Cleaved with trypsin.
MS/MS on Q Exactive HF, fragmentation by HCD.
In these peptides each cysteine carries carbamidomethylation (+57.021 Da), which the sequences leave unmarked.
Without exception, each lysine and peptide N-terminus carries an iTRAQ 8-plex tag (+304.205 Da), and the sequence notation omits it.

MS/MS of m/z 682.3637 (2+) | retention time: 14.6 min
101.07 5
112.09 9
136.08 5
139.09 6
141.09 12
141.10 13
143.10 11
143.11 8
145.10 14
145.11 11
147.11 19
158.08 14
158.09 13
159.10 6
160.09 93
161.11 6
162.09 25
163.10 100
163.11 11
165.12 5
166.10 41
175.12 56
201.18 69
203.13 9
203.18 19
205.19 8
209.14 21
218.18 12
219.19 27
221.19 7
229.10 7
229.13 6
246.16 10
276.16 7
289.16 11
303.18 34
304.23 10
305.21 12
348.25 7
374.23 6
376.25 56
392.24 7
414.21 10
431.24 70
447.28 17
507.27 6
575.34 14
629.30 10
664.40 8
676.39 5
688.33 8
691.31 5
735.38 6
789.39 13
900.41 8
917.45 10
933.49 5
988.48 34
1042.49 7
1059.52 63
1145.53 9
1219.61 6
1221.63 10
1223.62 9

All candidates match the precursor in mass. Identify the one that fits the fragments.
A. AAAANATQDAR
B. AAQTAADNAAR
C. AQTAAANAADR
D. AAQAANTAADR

Option B. Match counts for b and y ions: 6 for A, 12 for B, 5 for C and 7 for D.

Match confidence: secure
Peaks accounted for:
101.07,imm(Q)
112.09,imm(R-17)
158.09,y1-17
175.12,y1
229.13,y2-17
246.16,y2
305.21,cleaved tag
348.25,a1
376.25,b1
414.21,y4-17
431.24,y4
447.28,b2
575.34,b3
676.39,b4
688.33,y7
789.39,y8
900.41,y9-17
917.45,y9
933.49,b7
988.48,y10